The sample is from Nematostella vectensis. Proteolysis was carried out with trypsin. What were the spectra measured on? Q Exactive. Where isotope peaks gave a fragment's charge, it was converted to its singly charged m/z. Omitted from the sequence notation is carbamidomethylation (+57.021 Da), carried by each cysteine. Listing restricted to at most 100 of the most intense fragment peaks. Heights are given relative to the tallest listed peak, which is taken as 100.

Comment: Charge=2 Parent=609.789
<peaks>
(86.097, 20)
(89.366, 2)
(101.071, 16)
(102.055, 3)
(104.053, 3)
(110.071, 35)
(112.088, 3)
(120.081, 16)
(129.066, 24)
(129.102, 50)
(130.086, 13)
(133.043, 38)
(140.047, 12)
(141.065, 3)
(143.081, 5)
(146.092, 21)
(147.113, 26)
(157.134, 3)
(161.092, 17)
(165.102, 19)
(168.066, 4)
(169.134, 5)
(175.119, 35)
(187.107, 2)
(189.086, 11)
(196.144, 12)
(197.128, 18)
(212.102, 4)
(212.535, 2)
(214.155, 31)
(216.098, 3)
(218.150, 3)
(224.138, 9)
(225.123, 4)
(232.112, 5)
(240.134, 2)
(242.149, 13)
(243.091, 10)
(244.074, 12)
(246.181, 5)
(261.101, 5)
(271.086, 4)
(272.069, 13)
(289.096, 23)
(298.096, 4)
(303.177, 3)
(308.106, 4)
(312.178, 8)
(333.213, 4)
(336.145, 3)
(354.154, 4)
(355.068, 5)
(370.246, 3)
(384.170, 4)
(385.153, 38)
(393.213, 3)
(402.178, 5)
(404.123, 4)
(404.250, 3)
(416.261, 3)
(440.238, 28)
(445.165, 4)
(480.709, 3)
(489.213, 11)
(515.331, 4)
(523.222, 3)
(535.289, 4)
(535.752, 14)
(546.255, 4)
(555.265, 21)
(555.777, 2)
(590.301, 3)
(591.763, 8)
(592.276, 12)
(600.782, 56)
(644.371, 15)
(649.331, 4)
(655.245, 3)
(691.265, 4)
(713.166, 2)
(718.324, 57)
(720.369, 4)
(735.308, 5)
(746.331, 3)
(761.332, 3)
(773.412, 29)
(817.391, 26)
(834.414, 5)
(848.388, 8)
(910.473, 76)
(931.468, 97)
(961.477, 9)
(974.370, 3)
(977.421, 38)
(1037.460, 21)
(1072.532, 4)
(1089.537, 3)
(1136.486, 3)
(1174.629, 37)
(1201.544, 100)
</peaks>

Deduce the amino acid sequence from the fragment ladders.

The uncharged mass of the precursor at m/z 609.789 (2+) is 1217.563 Da.

y series, read from the C-terminus, beginning at water plus a proton (19.018):
y1 175.119: +156.101 = R
y2 312.178: +137.059 = H
y3 440.238: +128.060 = Q
y4 555.265: +115.027 = D
y5 718.324: +163.059 = Y
y6 817.391: +99.067 = V
y7 977.421: +160.030 = C(+57.02)
Last y ion to whole peptide (MH+): 241.15 = a gap (could be L/I + Q, in either order)

b series read N-terminus first; origin at a proton (1.007):
b2 242.149: +241.142 = a gap (could be L/I + Q, in either order)
b3 402.178: +160.029 = C(+57.02)

The steps fix <gap 241.142>CVYDQHR, where a mass stands for residues that they leave open.

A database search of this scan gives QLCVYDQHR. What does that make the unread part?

The gap of 241.142 is QL, calculated 241.143.
Its calculated mass is 1217.561 Da, and the precursor gives 1217.563.

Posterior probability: 99%
Explained peaks:
718.324: y5
600.782: prec-18(2+)
385.153: b3-17
977.421: y7
133.043: immonium C(cam)
110.071: immonium H
175.119: y1
214.155: a2
440.238: y3
817.391: y6
555.265: y4
86.097: immonium L/I
101.071: a1
242.149: b2
489.213: y7(2+)
224.138: b2-18
312.178: y2
402.178: b3
225.123: b2-17
384.170: b3-18
480.709: y7-17(2+)
112.088: immonium R-17
761.332: b6-18